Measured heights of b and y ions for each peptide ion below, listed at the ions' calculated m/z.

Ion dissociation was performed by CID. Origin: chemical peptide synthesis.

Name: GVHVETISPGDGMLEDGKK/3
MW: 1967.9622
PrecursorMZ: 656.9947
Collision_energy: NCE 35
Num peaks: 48
197.116 18 b4^2
224.132 6 y4^2
275.208 22 y2
294.156 159 b3
312.161 62 b6^2
332.229 88 y3
345.195 74 y6^2
393.224 111 b4
410.715 68 y7^2
412.219 147 b8^2
439.226 284 y8^2
447.256 143 y4
489.256 117 b10^2
496.740 86 y9^2
522.267 145 b5
525.250 172 y10^2
546.770 156 b11^2
573.777 793 y11^2
575.280 298 b12^2
576.299 322 y5
617.293 538 y12^2
623.315 407 b6
640.801 999 b13^2
673.835 191 y13^2
689.383 307 y6
697.343 102 b14^2
724.359 284 y14^2
736.399 439 b7
788.880 528 y15^2
820.423 119 y7
823.431 568 b8
838.414 797 y16^2
847.888 238 b17^2
877.445 280 y8
911.936 287 b18^2
920.484 293 b9
956.478 66 y18^2
977.505 42 b10
992.472 63 y9
1049.493 72 y10
1092.532 111 b11
1146.546 143 y11
1149.553 43 b12
1233.578 52 y12
1280.594 27 b13
1393.678 5 b14
1637.748 2 b16
1694.769 4 b17

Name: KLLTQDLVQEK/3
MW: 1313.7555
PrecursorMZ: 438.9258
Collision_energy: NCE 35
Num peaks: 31
138.581 1 y2^2
147.113 20 y1
178.139 1 b3^2
202.611 12 y3^2
228.663 15 b4^2
242.186 32 b2
252.145 79 y4^2
276.155 34 y2
292.692 81 b5^2
308.687 117 y5^2
350.205 186 b6^2
355.270 130 b3
366.200 99 y6^2
404.214 423 y3
430.230 96 y7^2
456.282 273 b8^2
456.318 273 b4
503.282 999 y4
520.311 46 b9^2
537.295 59 y9^2
584.377 92 b5
584.832 92 b10^2
593.838 11 y10^2
616.366 151 y5
699.404 366 b6
731.393 243 y6
812.488 91 b7
859.452 2 y7
911.556 7 b8
960.500 1 y8
1039.615 1 b9

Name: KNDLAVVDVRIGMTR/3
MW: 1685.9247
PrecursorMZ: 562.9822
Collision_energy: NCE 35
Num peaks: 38
175.119 38 y1
204.107 1 y3^2
236.132 3 b4^2
243.145 12 b2
276.167 9 y2
289.160 13 y5^2
321.184 20 b6^2
358.172 23 b3
367.211 25 y6^2
407.207 18 y3
416.745 999 y7^2
428.232 17 b8^2
464.229 23 y4
471.256 44 b4
474.258 25 y8^2
477.766 40 b9^2
523.792 60 y9^2
555.817 33 b10^2
573.327 58 y10^2
577.313 37 y5
608.845 138 y11^2
612.359 28 b11^2
641.362 71 b6
665.387 154 y12^2
706.390 23 b13^2
722.901 157 y13^2
733.414 19 y6
740.430 20 b7
756.914 62 b14^2
779.922 717 y14^2
832.482 22 y7
855.457 268 b8
947.509 2 y8
954.525 11 b9
1046.578 2 y9
1145.646 1 y10
1216.683 1 y11
1223.711 1 b11

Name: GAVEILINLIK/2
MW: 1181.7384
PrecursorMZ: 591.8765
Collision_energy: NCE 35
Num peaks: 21
228.134 27 b3
260.197 93 y2
357.177 51 b4
357.250 51 y6^2
373.281 359 y3
413.792 14 y7^2
470.261 171 b5
478.313 60 y8^2
487.324 169 y4
527.847 141 y9^2
563.366 66 y10^2
583.345 999 b6
600.408 177 y5
696.429 175 b7
713.492 227 y6
810.472 305 b8
826.576 126 y7
923.556 117 b9
955.619 73 y8
1036.640 237 b10
1054.687 8 y9